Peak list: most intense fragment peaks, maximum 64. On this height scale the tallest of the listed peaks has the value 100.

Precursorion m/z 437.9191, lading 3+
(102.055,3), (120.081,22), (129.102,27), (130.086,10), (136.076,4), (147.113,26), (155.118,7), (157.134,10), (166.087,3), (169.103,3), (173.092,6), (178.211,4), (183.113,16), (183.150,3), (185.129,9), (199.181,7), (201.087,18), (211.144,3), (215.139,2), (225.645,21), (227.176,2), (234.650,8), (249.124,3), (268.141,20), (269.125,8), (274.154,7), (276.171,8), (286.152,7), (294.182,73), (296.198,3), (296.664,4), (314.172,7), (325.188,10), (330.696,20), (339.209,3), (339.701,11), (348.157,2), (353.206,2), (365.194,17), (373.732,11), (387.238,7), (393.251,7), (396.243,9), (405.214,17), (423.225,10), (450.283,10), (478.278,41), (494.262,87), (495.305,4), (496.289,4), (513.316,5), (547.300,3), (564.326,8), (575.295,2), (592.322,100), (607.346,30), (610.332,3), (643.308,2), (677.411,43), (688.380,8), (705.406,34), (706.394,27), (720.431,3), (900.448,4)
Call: [Glu->pyro-Glu]-ERPLNIIAEFK (confidence 99%)
Matched intensity: 76% | Backbone bonds with an ion: 9 of 10 | Precursor neutral mass: 1310.735 Da
Peak labels:
immonium E: 102.055
immonium F: 120.081
y1-H2O: 129.102
y1-NH3: 130.086
y1: 147.113
int IA-CO: 157.134
int AE-CO: 173.092
int PL-CO: 183.150
int IA: 185.129
int II-CO: 199.181
int AE: 201.087
int PL: 211.144
int II: 227.176
b2: 268.141
y2-H2O: 276.171
y2: 294.182
b5++: 296.664
int IAE: 314.172
int PLN: 325.188
int AEF: 348.157
b6++: 353.206
b3: 365.194
y3-H2O: 405.214
y3: 423.225
a4: 450.283
b4: 478.278
y4: 494.262
a5: 564.326
b5-NH3: 575.295
b5: 592.322
y5: 607.346
a6: 677.411
b6-NH3: 688.380
b6: 705.406
y6: 720.431

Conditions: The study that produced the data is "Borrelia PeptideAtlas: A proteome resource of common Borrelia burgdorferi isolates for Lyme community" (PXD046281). Sample: Borreliella burgdorferi. Recorded for this sample: run type: fraction series; strain: B31-5A4; extract: total proteome, high pH reversed-phase fractionation; fraction: fraction 6.